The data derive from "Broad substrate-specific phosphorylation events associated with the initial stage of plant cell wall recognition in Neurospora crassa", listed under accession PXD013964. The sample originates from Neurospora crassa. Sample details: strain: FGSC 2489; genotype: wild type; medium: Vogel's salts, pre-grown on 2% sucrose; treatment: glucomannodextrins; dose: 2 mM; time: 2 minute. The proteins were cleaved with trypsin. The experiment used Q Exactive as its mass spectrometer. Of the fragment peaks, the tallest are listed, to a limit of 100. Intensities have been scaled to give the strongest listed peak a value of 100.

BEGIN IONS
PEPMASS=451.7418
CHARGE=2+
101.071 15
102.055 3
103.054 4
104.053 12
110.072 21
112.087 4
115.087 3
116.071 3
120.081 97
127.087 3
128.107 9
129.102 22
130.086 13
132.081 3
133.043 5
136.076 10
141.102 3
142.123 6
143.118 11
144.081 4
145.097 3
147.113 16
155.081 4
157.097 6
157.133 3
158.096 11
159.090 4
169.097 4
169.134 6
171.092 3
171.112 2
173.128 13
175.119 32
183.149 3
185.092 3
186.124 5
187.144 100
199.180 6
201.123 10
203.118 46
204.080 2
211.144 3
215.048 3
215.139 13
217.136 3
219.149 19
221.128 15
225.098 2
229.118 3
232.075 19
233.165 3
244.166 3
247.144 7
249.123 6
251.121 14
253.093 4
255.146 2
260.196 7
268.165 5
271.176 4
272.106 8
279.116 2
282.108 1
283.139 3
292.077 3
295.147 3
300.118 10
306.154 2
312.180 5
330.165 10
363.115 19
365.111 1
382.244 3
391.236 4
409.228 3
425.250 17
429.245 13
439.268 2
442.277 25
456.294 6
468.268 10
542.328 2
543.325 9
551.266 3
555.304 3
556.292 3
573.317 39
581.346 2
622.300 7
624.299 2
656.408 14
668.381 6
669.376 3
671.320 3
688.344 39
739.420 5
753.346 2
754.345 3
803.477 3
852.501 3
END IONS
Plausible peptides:
1) TIDMPGLR [98%]
Modifications: none; Molecular formula: C38H67N11O12S; Monoisotopic mass: 901.4691 Da; Explained intensity: 31%; Precursor neutral mass: 901.469 Da; Residues the ladder does not order: T1-I2, P5-L7
Matched peaks: 104.053 = M immonium | 112.087 = R-NH3 immonium | 175.119 = y1 | 187.144 = a2 | 215.139 = b2 | 268.165 = int PGL | 271.176 = y2-NH3 | 330.165 = b3 | 425.250 = y4-NH3 | 442.277 = y4 | 556.292 = y5-NH3 | 573.317 = y5 | 671.320 = y6-NH3 | 688.344 = y6